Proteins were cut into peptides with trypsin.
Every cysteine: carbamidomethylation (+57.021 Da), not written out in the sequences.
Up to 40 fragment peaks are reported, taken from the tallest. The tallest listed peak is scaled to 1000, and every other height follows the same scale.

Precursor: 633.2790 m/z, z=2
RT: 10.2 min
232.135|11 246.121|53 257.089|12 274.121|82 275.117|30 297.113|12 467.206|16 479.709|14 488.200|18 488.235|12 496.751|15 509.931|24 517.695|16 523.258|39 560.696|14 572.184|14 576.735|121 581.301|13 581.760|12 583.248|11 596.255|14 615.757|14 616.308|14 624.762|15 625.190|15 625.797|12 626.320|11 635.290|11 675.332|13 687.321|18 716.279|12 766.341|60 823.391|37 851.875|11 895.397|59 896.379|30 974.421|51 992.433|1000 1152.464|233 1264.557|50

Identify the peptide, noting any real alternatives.
LCPENEGYAGR
Certainty: secure, 99%

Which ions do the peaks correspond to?
992.433	y(9)
1152.464	y(10)
576.735	y(10)^2
274.121	b(2)
766.341	y(7)
974.421	y(9)-18
523.258	y(5)
624.762	p-17^2

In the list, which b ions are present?
b2.

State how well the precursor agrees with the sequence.
The mass error is -5.7 ppm, as the calculated m/z is 633.2826.

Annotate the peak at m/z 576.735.
The signal at m/z 576.735 is annotated y(10)^2: the last 10 residues (CPENEGYAGR), charge 2+.

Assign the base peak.
m/z 992.433 corresponds to y(9), i.e. the last 9 residues (PENEGYAGR), charge 1+.